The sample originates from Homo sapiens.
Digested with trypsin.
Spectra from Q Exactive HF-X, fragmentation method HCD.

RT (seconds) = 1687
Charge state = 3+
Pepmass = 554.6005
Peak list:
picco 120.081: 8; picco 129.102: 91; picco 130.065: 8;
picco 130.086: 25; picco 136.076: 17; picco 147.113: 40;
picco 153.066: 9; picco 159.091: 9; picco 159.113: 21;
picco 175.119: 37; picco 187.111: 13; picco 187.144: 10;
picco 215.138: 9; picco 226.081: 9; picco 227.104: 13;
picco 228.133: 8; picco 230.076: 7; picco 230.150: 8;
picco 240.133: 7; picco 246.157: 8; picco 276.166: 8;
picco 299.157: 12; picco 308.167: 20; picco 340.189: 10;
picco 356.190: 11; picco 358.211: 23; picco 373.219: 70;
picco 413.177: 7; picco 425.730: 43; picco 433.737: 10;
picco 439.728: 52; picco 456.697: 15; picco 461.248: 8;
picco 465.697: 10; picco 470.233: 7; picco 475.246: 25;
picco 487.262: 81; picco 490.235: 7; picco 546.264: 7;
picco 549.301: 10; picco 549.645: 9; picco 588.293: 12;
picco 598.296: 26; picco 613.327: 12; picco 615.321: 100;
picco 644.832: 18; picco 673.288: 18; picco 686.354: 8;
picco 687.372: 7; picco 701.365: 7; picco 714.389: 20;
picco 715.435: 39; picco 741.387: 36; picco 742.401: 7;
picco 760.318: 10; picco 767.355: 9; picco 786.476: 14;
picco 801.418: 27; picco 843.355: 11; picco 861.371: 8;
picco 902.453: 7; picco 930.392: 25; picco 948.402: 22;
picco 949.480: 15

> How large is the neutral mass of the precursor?
1660.780 Da, calculated as (m/z − 1.00728) × 3.

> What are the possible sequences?
1) KEWNDSTSVQNPTR (99%)

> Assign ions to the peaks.
159.09 Imm-W; 175.12 y1; 187.11 y3(2+); 228.13 int VQ; 230.08 int ND; 230.15 a2; 240.13 b2-H2O; 276.17 y2; 299.16 y5-H2O(2+); 308.17 y5(2+); 356.19 y3-NH3; 373.22 y3; 465.70 b8-H2O(2+); 470.23 y4-NH3; 487.26 y4; 598.30 y5-NH3; 615.32 y5; 673.29 b5; 714.39 y6; 760.32 b6; 767.36 y13(2+); 801.42 y7; 843.36 b7-H2O; 861.37 b7; 902.45 y8; 930.39 b8-H2O; 948.40 b8